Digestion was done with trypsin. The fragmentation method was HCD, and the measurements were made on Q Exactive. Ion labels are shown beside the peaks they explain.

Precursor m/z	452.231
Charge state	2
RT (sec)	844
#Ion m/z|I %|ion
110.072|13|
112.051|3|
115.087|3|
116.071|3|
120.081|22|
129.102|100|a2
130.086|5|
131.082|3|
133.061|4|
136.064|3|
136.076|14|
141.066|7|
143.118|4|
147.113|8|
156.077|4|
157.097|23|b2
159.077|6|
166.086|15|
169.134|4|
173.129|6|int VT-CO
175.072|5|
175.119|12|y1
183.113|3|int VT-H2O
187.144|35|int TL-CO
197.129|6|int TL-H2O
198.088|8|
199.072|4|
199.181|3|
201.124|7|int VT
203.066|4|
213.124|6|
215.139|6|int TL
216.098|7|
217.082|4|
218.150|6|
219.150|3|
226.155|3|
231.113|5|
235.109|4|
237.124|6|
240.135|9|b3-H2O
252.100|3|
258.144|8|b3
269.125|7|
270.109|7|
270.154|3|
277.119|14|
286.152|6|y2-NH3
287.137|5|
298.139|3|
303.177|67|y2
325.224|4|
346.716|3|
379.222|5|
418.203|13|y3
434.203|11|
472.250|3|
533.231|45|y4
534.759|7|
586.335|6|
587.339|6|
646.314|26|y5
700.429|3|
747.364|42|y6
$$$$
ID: GVTLDDQR (high, 99%)
Calculated mass: 902.4458 Da | Explained intensity: 60% | Neutral mass: 902.447 Da